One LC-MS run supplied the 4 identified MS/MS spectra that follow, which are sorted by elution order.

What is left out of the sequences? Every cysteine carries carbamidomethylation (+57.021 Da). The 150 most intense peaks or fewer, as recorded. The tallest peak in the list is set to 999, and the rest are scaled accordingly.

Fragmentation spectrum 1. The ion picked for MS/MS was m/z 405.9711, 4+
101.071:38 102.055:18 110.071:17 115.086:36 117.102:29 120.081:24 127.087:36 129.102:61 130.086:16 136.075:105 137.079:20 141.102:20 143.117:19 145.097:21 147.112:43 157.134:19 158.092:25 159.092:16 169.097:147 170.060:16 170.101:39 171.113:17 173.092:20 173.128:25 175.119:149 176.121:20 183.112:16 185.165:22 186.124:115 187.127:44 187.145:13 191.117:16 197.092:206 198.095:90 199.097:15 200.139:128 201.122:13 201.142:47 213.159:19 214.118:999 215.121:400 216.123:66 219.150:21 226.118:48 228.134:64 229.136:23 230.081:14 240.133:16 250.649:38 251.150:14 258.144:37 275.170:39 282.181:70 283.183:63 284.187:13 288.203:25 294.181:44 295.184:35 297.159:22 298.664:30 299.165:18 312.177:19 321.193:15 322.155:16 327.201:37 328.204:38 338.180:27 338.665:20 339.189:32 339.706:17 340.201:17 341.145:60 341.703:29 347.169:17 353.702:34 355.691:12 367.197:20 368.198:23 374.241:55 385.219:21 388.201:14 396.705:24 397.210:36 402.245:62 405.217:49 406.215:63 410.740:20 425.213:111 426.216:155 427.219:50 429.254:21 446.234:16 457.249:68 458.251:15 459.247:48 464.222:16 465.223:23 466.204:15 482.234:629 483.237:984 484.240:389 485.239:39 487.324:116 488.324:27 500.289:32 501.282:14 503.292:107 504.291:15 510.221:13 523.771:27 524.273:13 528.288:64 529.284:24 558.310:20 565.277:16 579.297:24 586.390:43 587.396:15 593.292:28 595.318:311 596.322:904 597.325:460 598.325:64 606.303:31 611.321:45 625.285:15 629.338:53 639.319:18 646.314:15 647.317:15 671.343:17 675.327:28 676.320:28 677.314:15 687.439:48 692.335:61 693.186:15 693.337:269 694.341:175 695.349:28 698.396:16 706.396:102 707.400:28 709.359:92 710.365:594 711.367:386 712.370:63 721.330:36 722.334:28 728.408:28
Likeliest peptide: IREHGLPQDATNLR as its M+1 isotope
Certainty: highly likely, 90%
Explained peaks: 101.071 (Q immonium) | 102.055 (E immonium) | 110.071 (H immonium) | 127.087 (b2-17^2) | 158.092 (y1-17) | 175.119 (y1) | 176.121 (y1 M+1) | 191.117 (b3-18^2) | 288.203 (y2) | 297.159 (b5^2) | 353.702 (b6^2) | 385.219 (y3-17) | 402.245 (y3) | 457.249 (b8-18^2) | 503.292 (y4) | 504.291 (y4 M+1) | 523.771 (b9^2) | 524.273 (b9^2 M+1) | 611.321 (y11^2) | 671.343 (y6-18) | 706.396 (b6) | 707.400 (b6 M+1)

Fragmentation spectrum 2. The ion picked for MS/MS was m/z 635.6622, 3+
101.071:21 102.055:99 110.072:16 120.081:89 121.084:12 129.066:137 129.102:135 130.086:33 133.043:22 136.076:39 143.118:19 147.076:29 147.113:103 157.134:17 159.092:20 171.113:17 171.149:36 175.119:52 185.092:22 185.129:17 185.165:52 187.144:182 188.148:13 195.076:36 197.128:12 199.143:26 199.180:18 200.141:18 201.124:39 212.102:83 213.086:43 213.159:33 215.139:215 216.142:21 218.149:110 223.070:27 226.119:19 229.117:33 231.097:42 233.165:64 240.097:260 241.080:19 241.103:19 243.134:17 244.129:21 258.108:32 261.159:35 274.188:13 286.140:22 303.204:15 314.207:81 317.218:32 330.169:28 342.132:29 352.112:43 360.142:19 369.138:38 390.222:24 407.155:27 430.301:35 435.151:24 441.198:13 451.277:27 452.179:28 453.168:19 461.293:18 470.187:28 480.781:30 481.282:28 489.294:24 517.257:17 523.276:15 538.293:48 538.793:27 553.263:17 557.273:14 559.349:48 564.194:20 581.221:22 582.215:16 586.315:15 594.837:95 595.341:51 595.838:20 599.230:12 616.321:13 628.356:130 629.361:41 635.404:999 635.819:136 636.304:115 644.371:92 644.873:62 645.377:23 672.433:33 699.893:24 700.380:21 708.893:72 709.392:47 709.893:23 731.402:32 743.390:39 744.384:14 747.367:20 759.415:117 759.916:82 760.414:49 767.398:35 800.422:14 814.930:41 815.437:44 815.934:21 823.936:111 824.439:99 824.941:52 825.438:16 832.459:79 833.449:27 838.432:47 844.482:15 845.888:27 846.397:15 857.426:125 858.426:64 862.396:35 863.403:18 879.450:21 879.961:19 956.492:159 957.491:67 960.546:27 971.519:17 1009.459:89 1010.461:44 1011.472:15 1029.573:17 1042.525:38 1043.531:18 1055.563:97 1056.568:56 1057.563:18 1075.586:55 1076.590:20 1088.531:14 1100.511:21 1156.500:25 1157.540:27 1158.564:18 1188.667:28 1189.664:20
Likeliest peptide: EQETEVLDKCIELVAK as its M+1 isotope
Certainty: almost certain, 99%
Explained peaks: 101.071 (Q immonium) | 102.055 (a1) | 129.102 (y1-18) | 130.086 (y1-17) | 133.043 (C(cam) immonium) | 147.113 (y1) | 200.141 (y2-18) | 201.124 (y2-17) | 218.149 (y2) | 240.097 (b2-18) | 241.080 (b2-17) | 241.103 (b2-18 M+1) | 258.108 (b2) | 317.218 (y3) | 330.169 (int. TEV) | 342.132 (int. ETE-18) | 360.142 (int. ETE) | 369.138 (b3-18) | 430.301 (y4) | 470.187 (b4-18) | 480.781 (y8^2) | 481.282 (y8^2 M+1) | 538.293 (y9^2) | 538.793 (y9^2 M+1) | 559.349 (y5) | 594.837 (y10^2) | 595.341 (y10^2 M+1) | 595.838 (y10^2 M+2) | 599.230 (b5-18) | 644.371 (y11^2) | 644.873 (y11^2 M+1) | 645.377 (y11^2 M+2) | 672.433 (y6) | 699.893 (y12-18^2) | 700.380 (y12-17^2) | 708.893 (y12^2) | 709.392 (y12^2 M+1) | 709.893 (y12^2 M+2) | 759.415 (y13^2) | 759.916 (y13^2 M+1) | 760.414 (y13^2 M+2) | 814.930 (y14-18^2) | 815.437 (y14-18^2 M+1) | 815.934 (y14-18^2 M+2) | 823.936 (y14^2) | 824.439 (y14^2 M+1) | 824.941 (y14^2 M+2) | 825.438 (y14^2 M+3) | 832.459 (y7) | 960.546 (y8) | 1075.586 (y9) | 1076.590 (y9 M+1) | 1188.667 (y10) | 1189.664 (y10 M+1)

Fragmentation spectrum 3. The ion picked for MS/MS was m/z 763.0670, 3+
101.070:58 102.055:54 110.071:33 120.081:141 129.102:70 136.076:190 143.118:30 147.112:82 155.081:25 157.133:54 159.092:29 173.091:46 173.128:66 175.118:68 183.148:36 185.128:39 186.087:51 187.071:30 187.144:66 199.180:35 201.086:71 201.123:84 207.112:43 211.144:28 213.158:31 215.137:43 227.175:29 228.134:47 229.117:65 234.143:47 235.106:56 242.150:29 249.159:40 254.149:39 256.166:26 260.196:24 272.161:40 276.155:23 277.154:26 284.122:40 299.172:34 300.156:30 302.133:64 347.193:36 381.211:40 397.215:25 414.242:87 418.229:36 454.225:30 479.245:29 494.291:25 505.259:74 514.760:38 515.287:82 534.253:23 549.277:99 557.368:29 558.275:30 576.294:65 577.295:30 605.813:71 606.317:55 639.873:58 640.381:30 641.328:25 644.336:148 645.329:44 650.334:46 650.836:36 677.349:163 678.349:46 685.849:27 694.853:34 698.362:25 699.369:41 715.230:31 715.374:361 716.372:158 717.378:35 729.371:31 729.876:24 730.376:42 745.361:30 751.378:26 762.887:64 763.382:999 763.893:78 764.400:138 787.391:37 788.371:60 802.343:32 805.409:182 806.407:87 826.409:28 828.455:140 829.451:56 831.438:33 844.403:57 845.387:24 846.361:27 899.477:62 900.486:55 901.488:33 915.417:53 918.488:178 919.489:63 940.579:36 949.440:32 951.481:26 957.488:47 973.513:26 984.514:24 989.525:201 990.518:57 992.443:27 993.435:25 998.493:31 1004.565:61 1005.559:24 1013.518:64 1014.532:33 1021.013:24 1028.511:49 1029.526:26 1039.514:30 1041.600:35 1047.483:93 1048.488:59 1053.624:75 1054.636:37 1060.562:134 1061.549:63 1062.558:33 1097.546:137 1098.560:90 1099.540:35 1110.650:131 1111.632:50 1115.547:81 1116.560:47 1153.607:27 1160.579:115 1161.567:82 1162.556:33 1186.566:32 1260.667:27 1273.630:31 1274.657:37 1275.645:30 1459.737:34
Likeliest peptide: YNGTIHDFVLLNAIAETPAAR as its M+1 isotope
Certainty: highly likely, 85%
Other contenders: YN(deam)GTIHDFVLLNAIAETPAAR [less likely, 10%]
Explained peaks (top candidate): 102.055 (E immonium) | 110.071 (H immonium) | 120.081 (F immonium) | 136.076 (Y immonium) | 175.118 (y1) | 254.149 (int. GTI-18) | 256.166 (int. AIA) | 272.161 (int. GTI) | 284.122 (int. AET-18) | 299.172 (int. LNA) | 302.133 (int. AET) | 397.215 (y4-17) | 414.242 (y4) | 515.287 (y5) | 549.277 (b5) | 644.336 (y6) | 685.849 (b12-17^2) | 715.374 (y7) | 716.372 (y7 M+1) | 717.378 (y7 M+2) | 828.455 (y8) | 829.451 (y8 M+1) | 899.477 (y9) | 900.486 (y9 M+1) | 901.488 (y9 M+2) | 1013.518 (y10) | 1021.013 (b19^2) | 1047.483 (b9) | 1048.488 (b9 M+1) | 1160.579 (b10) | 1273.630 (b11)

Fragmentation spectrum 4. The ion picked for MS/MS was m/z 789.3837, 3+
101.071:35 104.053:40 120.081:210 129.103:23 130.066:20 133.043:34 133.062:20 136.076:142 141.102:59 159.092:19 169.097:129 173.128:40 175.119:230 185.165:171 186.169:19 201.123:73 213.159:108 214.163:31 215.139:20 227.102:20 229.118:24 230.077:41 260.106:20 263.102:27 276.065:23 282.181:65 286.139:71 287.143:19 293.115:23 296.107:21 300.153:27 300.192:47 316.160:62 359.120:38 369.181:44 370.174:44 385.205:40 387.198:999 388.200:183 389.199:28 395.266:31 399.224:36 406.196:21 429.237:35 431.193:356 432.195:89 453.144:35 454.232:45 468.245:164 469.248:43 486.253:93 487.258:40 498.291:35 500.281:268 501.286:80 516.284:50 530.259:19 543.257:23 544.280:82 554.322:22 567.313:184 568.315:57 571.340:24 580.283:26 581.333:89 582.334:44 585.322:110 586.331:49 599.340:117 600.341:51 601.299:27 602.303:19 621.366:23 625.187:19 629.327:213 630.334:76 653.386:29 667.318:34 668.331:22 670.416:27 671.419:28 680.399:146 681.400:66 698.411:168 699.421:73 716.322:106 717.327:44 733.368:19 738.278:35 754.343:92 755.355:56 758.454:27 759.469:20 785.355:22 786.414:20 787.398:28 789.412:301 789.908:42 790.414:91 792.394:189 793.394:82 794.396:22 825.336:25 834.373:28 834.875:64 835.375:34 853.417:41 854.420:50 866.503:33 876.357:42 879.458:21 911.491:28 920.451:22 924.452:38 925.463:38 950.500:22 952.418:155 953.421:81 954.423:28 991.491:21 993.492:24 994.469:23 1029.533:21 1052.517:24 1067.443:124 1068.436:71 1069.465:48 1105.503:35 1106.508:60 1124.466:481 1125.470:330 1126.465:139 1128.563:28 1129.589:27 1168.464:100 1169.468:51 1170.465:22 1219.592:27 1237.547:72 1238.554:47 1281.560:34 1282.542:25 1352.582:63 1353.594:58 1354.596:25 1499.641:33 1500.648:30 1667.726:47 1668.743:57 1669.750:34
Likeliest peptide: VLSIDAVPAFDIGDCYEIPDR as its M+1 isotope
Certainty: almost certain, 99%
Explained peaks: 120.081 (F immonium) | 133.043 (C(cam) immonium) | 136.076 (Y immonium) | 141.102 (int. PA-28) | 169.097 (int. PA) | 173.128 (int. LS-28) | 175.119 (y1) | 185.165 (a2) | 186.169 (a2 M+1) | 201.123 (int. LS) | 213.159 (b2) | 214.163 (b2 M+1) | 229.118 (int. ID) | 263.102 (int. FD) | 276.065 (int. DC) | 282.181 (b3-18) | 286.139 (int. DAV) | 287.143 (int. DAV M+1) | 293.115 (int. YE) | 300.153 (int. IDA) | 300.192 (b3) | 369.181 (y3-18) | 370.174 (y3-17) | 387.198 (y3) | 388.200 (y3 M+1) | 389.199 (y3 M+2) | 395.266 (b4-18) | 399.224 (int. IDAV) | 406.196 (int. YEI) | 429.237 (int. LSID) | 431.193 (int. PAFD) | 432.195 (int. PAFD M+1) | 453.144 (int. CYE) | 500.281 (y4) | 501.286 (y4 M+1) | 544.280 (int. PAFDI) | 571.340 (a6) | 581.333 (b6-18) | 582.334 (b6-18 M+1) | 599.340 (b6) | 600.341 (b6 M+1) | 601.299 (int. PAFDIG) | 602.303 (int. PAFDIG M+1) | 629.327 (y5) | 630.334 (y5 M+1) | 670.416 (a7) | 671.419 (a7 M+1) | 680.399 (b7-18) | 681.400 (b7-18 M+1) | 698.411 (b7) | 699.421 (b7 M+1) | 792.394 (y6) | 793.394 (y6 M+1) | 794.396 (y6 M+2) | 834.373 (y14^2) | 834.875 (y14^2 M+1) | 835.375 (y14^2 M+2) | 866.503 (b9) | 952.418 (y7) | 953.421 (y7 M+1) | 954.423 (y7 M+2) | 1067.443 (y8) | 1124.466 (y9) | 1125.470 (y9 M+1) | 1126.465 (y9 M+2) | 1237.547 (y10) | 1238.554 (y10 M+1) | 1352.582 (y11) | 1353.594 (y11 M+1) | 1354.596 (y11 M+2) | 1499.641 (y12) | 1500.648 (y12 M+1) | 1667.726 (y14) | 1668.743 (y14 M+1) | 1669.750 (y14 M+2)

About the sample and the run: FASP (pure cultures, matrix 1) or S-Trap (matrices 2, 3) lysis and tryptic digestion, C18 desalting; peptides mixed at defined ratios; 1 µg on 75 cm C18 nanoLC, 140 min gradient, Orbitrap Exploris 480 DDA top15. Peptides were produced with trypsin as the protease. Fragmentation by HCD; spectra measured on Orbitrap Exploris 480.